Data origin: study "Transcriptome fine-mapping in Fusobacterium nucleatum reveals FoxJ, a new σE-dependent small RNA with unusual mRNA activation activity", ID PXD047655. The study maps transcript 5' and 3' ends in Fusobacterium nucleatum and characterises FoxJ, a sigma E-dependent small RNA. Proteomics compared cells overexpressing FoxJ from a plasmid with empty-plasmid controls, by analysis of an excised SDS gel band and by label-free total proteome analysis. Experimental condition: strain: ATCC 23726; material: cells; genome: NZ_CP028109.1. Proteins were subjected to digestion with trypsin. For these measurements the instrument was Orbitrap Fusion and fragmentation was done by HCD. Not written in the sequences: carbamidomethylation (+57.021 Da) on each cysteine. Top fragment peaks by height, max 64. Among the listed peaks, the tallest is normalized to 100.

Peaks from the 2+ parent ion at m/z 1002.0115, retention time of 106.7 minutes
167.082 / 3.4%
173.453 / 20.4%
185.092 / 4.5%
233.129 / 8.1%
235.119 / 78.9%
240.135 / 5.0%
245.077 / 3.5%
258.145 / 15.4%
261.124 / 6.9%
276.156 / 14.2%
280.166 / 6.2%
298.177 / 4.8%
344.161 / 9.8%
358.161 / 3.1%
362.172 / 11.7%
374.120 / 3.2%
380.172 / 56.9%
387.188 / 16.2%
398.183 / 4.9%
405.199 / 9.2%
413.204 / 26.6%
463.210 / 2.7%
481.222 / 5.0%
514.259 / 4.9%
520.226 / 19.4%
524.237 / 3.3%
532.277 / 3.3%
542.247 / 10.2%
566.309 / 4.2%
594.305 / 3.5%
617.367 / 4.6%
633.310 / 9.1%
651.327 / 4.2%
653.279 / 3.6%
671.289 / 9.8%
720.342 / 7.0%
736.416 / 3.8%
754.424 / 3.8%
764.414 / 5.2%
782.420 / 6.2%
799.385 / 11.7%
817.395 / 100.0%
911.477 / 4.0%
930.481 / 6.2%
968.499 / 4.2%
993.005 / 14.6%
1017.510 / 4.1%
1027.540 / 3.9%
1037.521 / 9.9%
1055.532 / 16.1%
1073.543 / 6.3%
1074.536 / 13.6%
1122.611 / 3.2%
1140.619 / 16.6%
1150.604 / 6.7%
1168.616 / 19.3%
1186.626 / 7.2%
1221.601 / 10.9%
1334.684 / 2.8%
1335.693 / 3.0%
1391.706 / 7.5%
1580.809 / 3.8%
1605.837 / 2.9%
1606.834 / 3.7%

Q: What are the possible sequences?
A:
- HPYTLGLFGSIPSLDEEK, confident, 99%

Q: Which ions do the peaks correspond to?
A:
- 167.082: int PS-H2O
- 185.092: int PS
- 233.129: int PY-CO
- 235.119: b2
- 245.077: int DE
- 258.145: y2-H2O
- 261.124: int PY
- 276.156: y2
- 280.166: int SIP-H2O
- 298.177: int SIP
- 344.161: int PYT-H2O
- 358.161: int LDE
- 362.172: int PYT
- 374.120: int DEE
- 380.172: b3-H2O
- 387.188: y3-H2O
- 398.183: b3
- 405.199: y3
- 413.204: int PSLD
- 481.222: b4-H2O
- 520.226: y4
- 532.277: int PYTLG
- 542.247: int PSLDE
- 594.305: b5-H2O
- 633.310: y5
- 651.327: b6-H2O
- 671.289: int PSLDEE
- 720.342: y6
- 754.424: a7
- 764.414: b7-H2O
- 782.420: b7
- 799.385: y7-H2O
- 817.395: y7
- 911.477: b8-H2O
- 930.481: y8
- 968.499: b9-H2O
- 993.005: precursor-H2O++
- 1017.510: y9
- 1055.532: b10-H2O
- 1073.543: b10
- 1074.536: y10
- 1168.616: b11-H2O
- 1186.626: b11
- 1221.601: y11
- 1334.684: y12
- 1335.693: y12 isotope
- 1391.706: y13
- 1580.809: b15-H2O
- 1605.837: y15
- 1606.834: y15 isotope